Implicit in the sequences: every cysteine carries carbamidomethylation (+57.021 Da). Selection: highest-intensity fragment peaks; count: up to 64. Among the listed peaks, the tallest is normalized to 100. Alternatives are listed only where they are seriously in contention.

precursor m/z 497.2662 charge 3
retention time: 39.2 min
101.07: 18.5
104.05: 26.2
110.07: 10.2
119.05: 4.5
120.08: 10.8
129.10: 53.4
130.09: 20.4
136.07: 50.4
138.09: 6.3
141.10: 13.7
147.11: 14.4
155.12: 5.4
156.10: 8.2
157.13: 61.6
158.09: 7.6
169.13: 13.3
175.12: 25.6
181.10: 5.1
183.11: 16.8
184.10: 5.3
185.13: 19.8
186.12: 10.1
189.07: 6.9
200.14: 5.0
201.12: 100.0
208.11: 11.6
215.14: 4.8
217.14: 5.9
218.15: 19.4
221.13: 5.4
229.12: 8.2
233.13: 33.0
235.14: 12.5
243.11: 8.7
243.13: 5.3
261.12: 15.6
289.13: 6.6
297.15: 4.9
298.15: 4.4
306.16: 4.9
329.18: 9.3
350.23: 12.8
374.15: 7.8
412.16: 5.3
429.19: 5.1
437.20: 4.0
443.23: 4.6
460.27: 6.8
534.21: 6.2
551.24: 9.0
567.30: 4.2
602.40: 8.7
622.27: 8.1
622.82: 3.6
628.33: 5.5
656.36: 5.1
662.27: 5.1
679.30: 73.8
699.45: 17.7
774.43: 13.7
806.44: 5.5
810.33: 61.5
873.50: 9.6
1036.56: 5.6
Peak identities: 147.11 is y1 | 218.15 is y2 | 460.27 is y4 | 774.43 is y7 | 873.50 is y8 | 1036.56 is y9 | 567.30 is y10^2 | 229.12 is b2 | 129.10 is y1-18 | 130.09 is y1-17 | 200.14 is y2-18 | 622.82 is y11-17^2 | 437.20 is b4-17 | 201.12 is a2 | 329.18 is a3 | 101.07 is imm Q | 136.07 is imm Y
What it could be: {"DLQPYVGKELEAK": "99%"}
Chemical formula: C67H108N16O22
Bonds covered: 8 of 12
From protein: Small ribosomal subunit protein bS1 (rpsA, Q9S2K5)
Residues: 163-175
Measured neutral mass: 1488.777 Da
Order not fixed by the main ion series: D1-L2, G7-E9, L10-E11
Looks chimeric with: ALMGANMMR/2 at m/z 497.73, with 175.12 is y1 | 185.13 is b2 | 306.16 is y2 | 551.24 is y4 | 622.27 is y5 | 679.30 is y6 | 810.33 is y7

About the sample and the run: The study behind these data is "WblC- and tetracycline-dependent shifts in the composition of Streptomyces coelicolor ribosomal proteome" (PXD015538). The sample analysed here came from Streptomyces coelicolor A3(2). The sample: strain: A3(2); material: 70S ribosome fraction; genotype: wild type; treatment: untreated. Cleavage enzyme: trypsin. Data were collected with HCD fragmentation on Q Exactive.